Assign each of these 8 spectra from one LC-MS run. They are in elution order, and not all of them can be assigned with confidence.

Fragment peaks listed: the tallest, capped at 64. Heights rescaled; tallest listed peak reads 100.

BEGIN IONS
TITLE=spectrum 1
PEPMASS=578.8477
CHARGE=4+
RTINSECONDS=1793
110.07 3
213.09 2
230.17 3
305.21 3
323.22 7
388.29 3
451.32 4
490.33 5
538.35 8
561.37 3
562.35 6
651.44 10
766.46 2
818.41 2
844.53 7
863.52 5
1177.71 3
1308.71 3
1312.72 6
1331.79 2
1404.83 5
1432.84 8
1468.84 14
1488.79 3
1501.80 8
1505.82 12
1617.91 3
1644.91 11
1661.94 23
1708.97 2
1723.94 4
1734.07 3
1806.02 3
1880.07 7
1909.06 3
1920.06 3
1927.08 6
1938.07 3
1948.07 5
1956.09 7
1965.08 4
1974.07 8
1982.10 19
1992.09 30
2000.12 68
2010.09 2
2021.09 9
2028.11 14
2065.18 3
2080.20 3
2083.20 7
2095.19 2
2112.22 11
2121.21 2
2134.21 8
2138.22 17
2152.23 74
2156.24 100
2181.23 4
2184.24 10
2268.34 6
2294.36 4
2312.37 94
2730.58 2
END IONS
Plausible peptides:
1. [TMTpro]-KGPTRPPRPGTPDLSK[TMTpro] | 90%
2. K[TMTpro]GPTRPPRPGTPDLSK[TMTpro] | 5%
Chemical formula: C90[13C]14H176N26[15N]4O28; Protein: WD repeat-containing protein 7 (Wdr7, Q9ERH3)
What each peak is for the first candidate: 2312.37 -> precursor; 1661.94 -> b13; 1468.84 -> y11; 1644.91 -> b13-NH3; 651.44 -> y3; 1432.84 -> b11-NH3; 538.35 -> y2; 1880.07 -> y15; 844.53 -> b5; 490.33 -> b2; 863.52 -> y5; 451.32 -> y1; 305.21 -> whole tag; 1177.71 -> b8-NH3; 1806.02 -> y14-NH3; 1331.79 -> b10-NH3; 766.46 -> y4; 1708.97 -> y13-NH3

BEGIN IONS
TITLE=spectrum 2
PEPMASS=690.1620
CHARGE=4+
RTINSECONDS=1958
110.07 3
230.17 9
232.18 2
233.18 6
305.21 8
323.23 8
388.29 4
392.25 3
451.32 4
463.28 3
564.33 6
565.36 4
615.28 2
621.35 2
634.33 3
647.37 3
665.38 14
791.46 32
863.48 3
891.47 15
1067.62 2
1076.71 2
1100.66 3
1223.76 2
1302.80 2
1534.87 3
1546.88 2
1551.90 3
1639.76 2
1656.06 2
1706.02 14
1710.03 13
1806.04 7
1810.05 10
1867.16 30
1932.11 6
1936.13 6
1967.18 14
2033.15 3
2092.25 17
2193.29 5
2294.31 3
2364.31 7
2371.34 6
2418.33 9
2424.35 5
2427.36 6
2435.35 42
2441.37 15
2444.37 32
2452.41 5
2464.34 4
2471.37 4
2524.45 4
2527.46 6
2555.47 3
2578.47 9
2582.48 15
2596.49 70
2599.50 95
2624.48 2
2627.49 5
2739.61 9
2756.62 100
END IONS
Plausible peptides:
1. [TMTpro]-SATTPEPNK[TMTpro]K[TMTpro]PENK[TMTpro] | 99%
Chemical formula: C97[13C]28H209N23[15N]8O36; Protein: Gamma-aminobutyric acid receptor subunit alpha-2 (Gabra2, P23576)
What each peak is: 791.46 -> y4; 1867.16 -> y8; 891.47 -> b6; 1967.18 -> b10; 665.38 -> b4; 305.21 -> whole tag; 564.33 -> b3; 2193.29 -> b12; 565.36 -> y2; 451.32 -> y1; 1534.87 -> b9; 392.25 -> b1; 647.37 -> b4-H2O; 863.48 -> a6; 463.28 -> b2; 1223.76 -> y5; 1656.06 -> y6

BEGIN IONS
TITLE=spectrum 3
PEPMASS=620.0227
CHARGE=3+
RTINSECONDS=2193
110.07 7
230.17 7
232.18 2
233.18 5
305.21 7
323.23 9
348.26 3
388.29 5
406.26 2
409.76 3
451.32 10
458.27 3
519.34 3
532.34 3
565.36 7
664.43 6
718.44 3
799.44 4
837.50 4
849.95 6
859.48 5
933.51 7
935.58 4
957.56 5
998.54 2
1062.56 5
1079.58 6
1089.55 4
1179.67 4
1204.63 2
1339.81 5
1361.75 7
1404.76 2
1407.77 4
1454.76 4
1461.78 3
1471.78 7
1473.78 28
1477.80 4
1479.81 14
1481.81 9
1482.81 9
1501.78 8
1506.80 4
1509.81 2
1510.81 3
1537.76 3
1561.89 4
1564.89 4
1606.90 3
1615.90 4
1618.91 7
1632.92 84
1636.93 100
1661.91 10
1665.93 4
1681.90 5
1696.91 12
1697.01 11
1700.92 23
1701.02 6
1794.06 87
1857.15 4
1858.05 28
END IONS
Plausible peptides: no reliable match

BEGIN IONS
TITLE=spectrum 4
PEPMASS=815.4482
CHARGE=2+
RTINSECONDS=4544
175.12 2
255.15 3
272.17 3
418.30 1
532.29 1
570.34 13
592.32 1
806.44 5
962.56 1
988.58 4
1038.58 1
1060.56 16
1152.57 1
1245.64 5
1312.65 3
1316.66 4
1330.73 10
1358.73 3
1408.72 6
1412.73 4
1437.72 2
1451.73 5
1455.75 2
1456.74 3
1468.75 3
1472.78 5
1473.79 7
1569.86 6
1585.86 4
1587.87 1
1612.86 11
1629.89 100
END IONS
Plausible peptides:
1. [TMTpro]-ITQYLDAGGIPR with a sodium ion in place of a proton (+21.982 Da); the site is not settled | 40%
What each peak is: 1629.89 -> precursor; 1060.56 -> b6; 570.34 -> y6; 1330.73 -> a10; 1245.64 -> b9; 806.44 -> precursor-H2O++; 1358.73 -> b10; 255.15 -> y2-NH3; 272.17 -> y2; 175.12 -> y1; 418.30 -> b1

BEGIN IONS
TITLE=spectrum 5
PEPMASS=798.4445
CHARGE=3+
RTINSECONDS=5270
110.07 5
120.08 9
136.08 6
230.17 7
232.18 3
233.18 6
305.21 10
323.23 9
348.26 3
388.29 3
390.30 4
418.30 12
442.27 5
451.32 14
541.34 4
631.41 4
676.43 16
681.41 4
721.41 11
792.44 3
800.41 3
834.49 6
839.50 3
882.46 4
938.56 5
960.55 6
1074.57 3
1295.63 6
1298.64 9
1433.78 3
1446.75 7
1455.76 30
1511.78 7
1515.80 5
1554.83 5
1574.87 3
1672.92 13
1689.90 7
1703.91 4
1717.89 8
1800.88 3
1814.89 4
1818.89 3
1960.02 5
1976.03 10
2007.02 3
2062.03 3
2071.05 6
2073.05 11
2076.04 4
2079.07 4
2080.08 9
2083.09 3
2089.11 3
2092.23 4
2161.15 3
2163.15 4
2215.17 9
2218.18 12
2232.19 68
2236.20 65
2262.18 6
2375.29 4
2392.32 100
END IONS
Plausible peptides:
1. [TMTpro]-ITSDLLSNGIDVYPQK[TMTpro] plus a sodium ion in place of a proton (+21.982 Da), site not determined | 90%
What each peak is: 1455.76 -> b11; 676.43 -> y3; 451.32 -> y1; 1672.92 -> y12; 418.30 -> b1; 721.41 -> b4; 305.21 -> whole tag; 1976.03 -> y15; 1717.89 -> b13; 1446.75 -> y10; 1689.90 -> a13; 136.08 -> Imm-Y; 834.49 -> b5; 1554.83 -> b12; 938.56 -> y5; 390.30 -> a1; 839.50 -> y4; 792.44 -> precursor-H2O+++

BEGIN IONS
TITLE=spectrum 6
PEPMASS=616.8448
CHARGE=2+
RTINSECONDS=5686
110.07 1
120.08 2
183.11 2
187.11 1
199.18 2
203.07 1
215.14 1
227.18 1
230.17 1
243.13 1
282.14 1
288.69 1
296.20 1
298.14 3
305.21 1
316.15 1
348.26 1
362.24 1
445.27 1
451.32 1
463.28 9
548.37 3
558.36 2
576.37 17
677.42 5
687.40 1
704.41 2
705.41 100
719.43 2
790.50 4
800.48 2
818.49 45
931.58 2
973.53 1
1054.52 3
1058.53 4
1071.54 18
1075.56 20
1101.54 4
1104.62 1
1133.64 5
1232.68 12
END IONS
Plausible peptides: no reliable match

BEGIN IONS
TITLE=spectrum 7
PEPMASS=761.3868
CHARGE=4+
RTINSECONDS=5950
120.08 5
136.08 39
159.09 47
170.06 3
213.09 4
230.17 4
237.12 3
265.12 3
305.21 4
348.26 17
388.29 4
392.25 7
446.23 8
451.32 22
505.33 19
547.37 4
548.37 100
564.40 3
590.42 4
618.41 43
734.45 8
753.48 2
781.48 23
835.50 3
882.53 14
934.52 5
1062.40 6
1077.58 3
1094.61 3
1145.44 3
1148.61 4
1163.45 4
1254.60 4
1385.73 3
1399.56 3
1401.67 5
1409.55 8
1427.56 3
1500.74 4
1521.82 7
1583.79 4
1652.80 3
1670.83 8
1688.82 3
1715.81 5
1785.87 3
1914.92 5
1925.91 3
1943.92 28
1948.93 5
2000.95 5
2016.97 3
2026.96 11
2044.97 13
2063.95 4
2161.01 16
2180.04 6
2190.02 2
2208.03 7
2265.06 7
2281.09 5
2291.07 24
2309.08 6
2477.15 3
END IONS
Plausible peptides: not identified

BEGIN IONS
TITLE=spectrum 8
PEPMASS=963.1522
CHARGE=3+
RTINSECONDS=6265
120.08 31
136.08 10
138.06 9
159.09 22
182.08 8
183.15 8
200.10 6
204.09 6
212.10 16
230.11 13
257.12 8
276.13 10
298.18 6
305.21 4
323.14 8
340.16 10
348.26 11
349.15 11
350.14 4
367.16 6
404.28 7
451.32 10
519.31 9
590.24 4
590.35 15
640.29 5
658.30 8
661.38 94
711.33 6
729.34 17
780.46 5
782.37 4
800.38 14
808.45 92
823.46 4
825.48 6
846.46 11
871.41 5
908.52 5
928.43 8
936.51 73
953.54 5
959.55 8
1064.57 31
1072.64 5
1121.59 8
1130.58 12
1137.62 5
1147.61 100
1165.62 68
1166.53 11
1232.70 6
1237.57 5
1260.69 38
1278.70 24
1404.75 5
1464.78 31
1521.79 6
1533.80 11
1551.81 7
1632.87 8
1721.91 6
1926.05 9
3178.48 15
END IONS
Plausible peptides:
1. [TMTpro]-VDAAFQQTLWSVAPISSGSEAAQGY | 99%
Chemical formula: C123[13C]7H196N30[15N]2O42; Protein: Ryanodine receptor 2 (Ryr2, B0LPN4)
What each peak is: 1147.61 -> b8-H2O; 661.38 -> b4; 808.45 -> b5; 936.51 -> b6; 1165.62 -> b8; 1260.69 -> b9-H2O; 1064.57 -> b7; 120.08 -> Imm-F; 1464.78 -> b10; 1278.70 -> b9; 159.09 -> Imm-W; 212.10 -> int QT-H2O; 590.35 -> b3; 230.11 -> int QT; 1166.53 -> y12; 349.15 -> y3-H2O; 1533.80 -> b11-H2O; 276.13 -> int FQ; 136.08 -> Imm-Y; 519.31 -> b2; 257.12 -> int QQ; 182.08 -> y1; 1632.87 -> b12-H2O; 1551.81 -> b11; 404.28 -> b1; 367.16 -> y3; 1721.91 -> b13; 298.18 -> int PIS; 200.10 -> int AQ; 1237.57 -> y13; 908.52 -> a6; 780.46 -> a5; 1137.62 -> a8; 305.21 -> whole tag; 350.14 -> y3-NH3

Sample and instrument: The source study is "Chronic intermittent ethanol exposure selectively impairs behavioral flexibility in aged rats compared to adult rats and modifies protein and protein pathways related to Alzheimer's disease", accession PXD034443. Organism: Rattus norvegicus. Conditions of this sample: material: hippocampus; time: aged (70 weeks old at start); tmt mix: ethanol gavage and water gavage rats; fraction: 8. The digesting enzyme was trypsin. Acquisition instrument: Q Exactive HF.